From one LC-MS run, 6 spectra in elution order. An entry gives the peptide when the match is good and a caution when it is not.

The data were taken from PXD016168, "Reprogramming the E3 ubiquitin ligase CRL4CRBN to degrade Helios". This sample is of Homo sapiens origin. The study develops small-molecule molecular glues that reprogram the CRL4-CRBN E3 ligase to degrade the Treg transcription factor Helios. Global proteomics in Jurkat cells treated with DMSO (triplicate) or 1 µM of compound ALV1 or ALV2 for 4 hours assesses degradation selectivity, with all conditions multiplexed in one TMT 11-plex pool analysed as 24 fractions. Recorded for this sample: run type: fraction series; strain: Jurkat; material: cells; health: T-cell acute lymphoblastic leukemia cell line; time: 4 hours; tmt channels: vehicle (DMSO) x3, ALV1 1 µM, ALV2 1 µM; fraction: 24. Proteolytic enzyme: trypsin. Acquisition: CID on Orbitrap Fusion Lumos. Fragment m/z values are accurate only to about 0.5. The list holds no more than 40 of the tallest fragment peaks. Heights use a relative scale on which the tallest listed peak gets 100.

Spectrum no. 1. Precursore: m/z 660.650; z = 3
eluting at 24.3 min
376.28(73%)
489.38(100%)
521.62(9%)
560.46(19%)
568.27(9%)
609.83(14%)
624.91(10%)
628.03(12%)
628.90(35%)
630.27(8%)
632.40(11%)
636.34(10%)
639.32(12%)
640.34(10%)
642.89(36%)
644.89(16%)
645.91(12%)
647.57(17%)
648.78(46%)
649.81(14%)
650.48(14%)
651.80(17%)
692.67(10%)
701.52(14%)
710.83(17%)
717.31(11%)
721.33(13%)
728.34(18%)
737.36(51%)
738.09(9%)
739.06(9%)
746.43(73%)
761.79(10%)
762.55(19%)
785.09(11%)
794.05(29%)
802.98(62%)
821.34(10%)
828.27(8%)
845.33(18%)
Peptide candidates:
1. SHMM(ox)DVQGSTQDSAIK(tmt) | 0.50
2. SHM(ox)MDVQGSTQDSAIK(tmt) | 0.45
Positional isomers that this scan does not fully resolve.
Species: Homo sapiens
Ion assignments, assuming the first:
y1 376.28
y2 489.38
y3 560.46
y9^2 568.27
b11^2 609.83
y10^2 632.40
y4 647.57
b13^2 710.83
b6 717.31
b14-H2O^2 737.36
b14^2 746.43
y5 762.55
b15-H2O^2 794.05
b15^2 802.98
b7 845.33

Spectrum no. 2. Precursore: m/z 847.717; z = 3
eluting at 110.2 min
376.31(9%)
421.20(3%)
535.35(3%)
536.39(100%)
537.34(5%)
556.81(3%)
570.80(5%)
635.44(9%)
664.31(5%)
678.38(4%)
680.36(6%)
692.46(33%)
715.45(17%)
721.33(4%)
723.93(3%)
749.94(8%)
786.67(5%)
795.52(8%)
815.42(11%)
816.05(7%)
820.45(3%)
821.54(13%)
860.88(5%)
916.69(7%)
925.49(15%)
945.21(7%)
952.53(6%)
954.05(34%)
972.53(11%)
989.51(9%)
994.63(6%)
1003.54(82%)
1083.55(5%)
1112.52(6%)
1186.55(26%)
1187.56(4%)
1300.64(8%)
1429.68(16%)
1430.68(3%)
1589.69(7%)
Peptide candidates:
1. (tmt)-TYADYES(fo)VNEC(cam)MEGVC(cam)K(tmt) | 0.85
2. another sequence or form | 0.15
Species: Homo sapiens
Ion assignments:
y1 376.31
y2 536.39
y7^2 556.81
y3 635.44
y9^2 678.38
b4 680.36
y4 692.46
b10^2 715.45
b11^2 795.52
a5 815.42
y5 821.54
b12^2 860.88
b13^2 925.49
y6 952.53
b14^2 954.05
b6 972.53
b15-H2O^2 994.63
b15^2 1003.54
b16^2 1083.55
y7 1112.52
b8 1186.55
b8 M+1 1187.56
b9 1300.64
b10 1429.68
b10 M+1 1430.68
b11 1589.69

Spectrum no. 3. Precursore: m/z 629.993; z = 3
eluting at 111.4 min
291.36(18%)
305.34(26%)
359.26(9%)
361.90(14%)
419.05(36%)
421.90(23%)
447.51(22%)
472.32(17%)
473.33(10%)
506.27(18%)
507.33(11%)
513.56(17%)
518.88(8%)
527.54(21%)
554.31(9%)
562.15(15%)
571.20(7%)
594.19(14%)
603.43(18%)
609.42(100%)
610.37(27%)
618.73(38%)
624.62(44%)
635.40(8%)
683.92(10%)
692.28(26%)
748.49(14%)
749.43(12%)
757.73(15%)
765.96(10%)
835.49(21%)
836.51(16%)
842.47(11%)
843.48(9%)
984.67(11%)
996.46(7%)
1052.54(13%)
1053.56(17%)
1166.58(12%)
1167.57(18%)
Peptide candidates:
1. (tmt)-EIHLNGC(cam)SLEMLSR | 0.99
Species: Homo sapiens
Ion assignments:
b3^2 305.34
b1 359.26
b4^2 361.90
b5^2 419.05
b6^2 447.51
b2 472.32
y4 506.27
b7^2 527.54
b8^2 571.20
b3 609.42
b3 M+1 610.37
b9-H2O^2 or b9-NH3^2 618.73
y5 635.40
b10^2 692.28
y6 748.49
b11^2 757.73
y7 835.49
y9 1052.54
b7 1053.56
y10 1166.58

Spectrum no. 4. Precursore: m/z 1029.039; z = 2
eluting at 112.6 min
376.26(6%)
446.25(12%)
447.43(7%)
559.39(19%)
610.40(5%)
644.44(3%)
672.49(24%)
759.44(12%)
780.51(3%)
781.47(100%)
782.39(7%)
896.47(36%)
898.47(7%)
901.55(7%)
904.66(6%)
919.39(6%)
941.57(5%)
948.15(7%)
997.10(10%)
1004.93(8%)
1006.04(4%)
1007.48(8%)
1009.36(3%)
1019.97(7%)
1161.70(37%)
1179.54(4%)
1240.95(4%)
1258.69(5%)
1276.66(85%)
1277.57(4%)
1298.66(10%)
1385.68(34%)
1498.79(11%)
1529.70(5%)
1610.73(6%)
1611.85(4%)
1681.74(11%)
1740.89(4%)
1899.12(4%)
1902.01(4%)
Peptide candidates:
1. (tmt)-SELISC(cam)IEN(deam)GNYAK(tmt) | 0.99
Species: Homo sapiens
Ion assignments:
y1 376.26
b2 446.25
b3 559.39
y3 610.40
a4 644.44
b4 672.49
b5 759.44
y5 781.47
y5 M+1 782.39
y6 896.47
b6-H2O 901.55
b6 919.39
y7-H2O 1007.48
p-H2O^2 1019.97
b8 1161.70
b9-H2O 1258.69
b9 1276.66
b9 M+1 1277.57
y9 1298.66
y10 1385.68
y11 1498.79
b12 1610.73
b13 1681.74
y13 1740.89

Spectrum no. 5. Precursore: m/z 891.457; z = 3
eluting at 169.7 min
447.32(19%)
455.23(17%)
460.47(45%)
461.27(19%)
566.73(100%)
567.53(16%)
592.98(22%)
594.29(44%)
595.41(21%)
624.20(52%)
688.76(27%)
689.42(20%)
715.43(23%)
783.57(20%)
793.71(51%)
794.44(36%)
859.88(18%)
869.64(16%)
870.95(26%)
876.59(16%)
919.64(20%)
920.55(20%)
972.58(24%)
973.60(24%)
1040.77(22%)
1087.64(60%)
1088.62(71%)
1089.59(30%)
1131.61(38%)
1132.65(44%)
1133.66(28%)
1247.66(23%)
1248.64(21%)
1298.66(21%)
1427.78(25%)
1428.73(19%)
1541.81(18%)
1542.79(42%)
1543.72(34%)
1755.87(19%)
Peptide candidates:
1. (tmt)-VGTVEWADPIEDPDPEVM(ox)AK(tmt) | 0.90
Species: Homo sapiens
Ion assignments:
y2 447.32
y6^2 460.47
b9^2 592.98
y3 594.29
y3 M+1 595.41
y10^2 688.76
b5 715.43
y12^2 793.71
y6 919.64
b7 972.58
b8 1087.64
y8 1131.61
b12 1541.81

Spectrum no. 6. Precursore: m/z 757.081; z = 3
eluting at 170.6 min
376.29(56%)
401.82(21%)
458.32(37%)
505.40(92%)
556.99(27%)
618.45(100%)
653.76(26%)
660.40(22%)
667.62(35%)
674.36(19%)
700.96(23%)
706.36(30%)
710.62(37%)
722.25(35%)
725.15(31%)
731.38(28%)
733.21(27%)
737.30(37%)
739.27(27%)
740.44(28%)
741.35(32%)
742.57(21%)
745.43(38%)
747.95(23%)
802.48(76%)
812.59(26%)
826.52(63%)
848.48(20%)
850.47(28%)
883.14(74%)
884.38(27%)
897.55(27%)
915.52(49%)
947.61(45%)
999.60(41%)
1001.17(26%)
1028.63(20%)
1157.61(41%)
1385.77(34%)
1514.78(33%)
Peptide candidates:
1. (tmt)-C(cam)GNVAAILELDEHLQ(deam)K(tmt) | 0.99
Species: Homo sapiens
Ion assignments:
y1 376.29
b6^2 401.82
b7^2 458.32
y2 505.40
y7^2 556.99
y3 618.45
b4 660.40
b5 731.38
b6 802.48
b13^2 826.52
b14^2 883.14
b7-H2O 897.55
b7 915.52
b15^2 947.61
y6 999.60
b8 1028.63
b9 1157.61
b11 1385.77
b12 1514.78